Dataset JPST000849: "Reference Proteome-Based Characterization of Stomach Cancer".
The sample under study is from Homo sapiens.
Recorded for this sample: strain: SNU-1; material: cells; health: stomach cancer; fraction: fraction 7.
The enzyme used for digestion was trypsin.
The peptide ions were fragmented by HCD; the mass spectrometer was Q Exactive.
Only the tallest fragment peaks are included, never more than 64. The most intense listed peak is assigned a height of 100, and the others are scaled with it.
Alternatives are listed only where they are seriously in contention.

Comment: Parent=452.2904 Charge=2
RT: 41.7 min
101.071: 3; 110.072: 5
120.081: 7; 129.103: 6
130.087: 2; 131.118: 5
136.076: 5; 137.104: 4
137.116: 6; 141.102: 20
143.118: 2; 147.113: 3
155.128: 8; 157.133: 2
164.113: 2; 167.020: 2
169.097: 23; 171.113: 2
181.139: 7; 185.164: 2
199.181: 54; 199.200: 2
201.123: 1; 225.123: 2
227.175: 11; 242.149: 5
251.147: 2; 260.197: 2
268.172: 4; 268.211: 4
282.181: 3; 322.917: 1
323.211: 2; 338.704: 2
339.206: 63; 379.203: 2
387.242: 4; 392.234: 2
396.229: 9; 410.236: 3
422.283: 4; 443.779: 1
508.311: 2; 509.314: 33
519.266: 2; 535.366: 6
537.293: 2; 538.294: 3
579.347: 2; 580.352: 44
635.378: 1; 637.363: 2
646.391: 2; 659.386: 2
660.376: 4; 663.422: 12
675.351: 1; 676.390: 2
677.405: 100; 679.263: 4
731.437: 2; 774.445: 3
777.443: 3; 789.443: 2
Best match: IIPALQSR(+6.02) (prob. 99%)
Modified residues: a heavy SILAC label on R8
Molecular formula: C34[13C]6H72N12O11
Theoretical neutral mass: 902.5645 Da
Source protein: Replication factor C subunit 5 (RFC5, P40937)
Order not shown by the fragments: none
What each peak is: 181.139 -> y1, 268.172 -> y2, 396.229 -> y3, 509.314 -> y4, 580.352 -> y5, 677.405 -> y6, 339.206 -> y6++, 227.175 -> b2, 164.113 -> y1-NH3, 251.147 -> y2-NH3, 379.203 -> y3-NH3, 660.376 -> y6-NH3, 199.181 -> a2, 443.779 -> precursor-NH3++, 141.102 -> internal-PA-CO, 169.097 -> internal-PA, 242.149 -> internal-LQ, 282.181 -> internal-IPA, 101.071 -> immonium Q